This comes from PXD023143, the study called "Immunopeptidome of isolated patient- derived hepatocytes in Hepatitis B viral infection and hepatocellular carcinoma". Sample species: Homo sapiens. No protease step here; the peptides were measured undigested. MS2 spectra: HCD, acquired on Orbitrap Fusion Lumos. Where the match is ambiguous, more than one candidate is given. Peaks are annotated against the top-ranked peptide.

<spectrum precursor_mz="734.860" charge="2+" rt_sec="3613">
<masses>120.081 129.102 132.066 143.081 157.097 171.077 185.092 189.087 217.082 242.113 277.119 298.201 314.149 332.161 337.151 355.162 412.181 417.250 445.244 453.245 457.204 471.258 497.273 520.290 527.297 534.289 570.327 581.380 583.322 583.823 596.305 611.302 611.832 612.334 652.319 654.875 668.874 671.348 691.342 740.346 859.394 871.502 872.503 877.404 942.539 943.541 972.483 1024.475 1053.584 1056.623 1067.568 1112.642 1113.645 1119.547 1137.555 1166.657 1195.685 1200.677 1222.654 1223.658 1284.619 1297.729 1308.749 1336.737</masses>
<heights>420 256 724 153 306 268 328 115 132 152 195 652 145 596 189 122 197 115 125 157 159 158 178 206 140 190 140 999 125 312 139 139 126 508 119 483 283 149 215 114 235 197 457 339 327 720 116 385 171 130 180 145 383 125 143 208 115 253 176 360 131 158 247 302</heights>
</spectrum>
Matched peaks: 611.302 -> y5; 740.346 -> y6 +E; 877.404 -> y7 +H; 1024.475 -> y8 +F; 1137.555 -> y9 +I; 1284.619 -> y10 +F; 691.342 -> y11(2+) +P; 185.092 -> b2 +SP; 332.161 -> b3 +F; 445.244 -> b4 +I; 652.319 -> b11(2+); 277.119 -> y2-18; 859.394 -> y7-18; 1119.547 -> y9-18; 314.149 -> b3-18; 157.097 -> a2; 417.250 -> a4; 120.081 -> F immonium
Assignment: SPFIFHEKTSEF
Posterior probability: 0.99
PTMs: none
Calculated mass: 1467.7034 Da
Intensity explained: 26%
Bonds covered: 8 of 11
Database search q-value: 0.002
Measured neutral mass: 1467.705 Da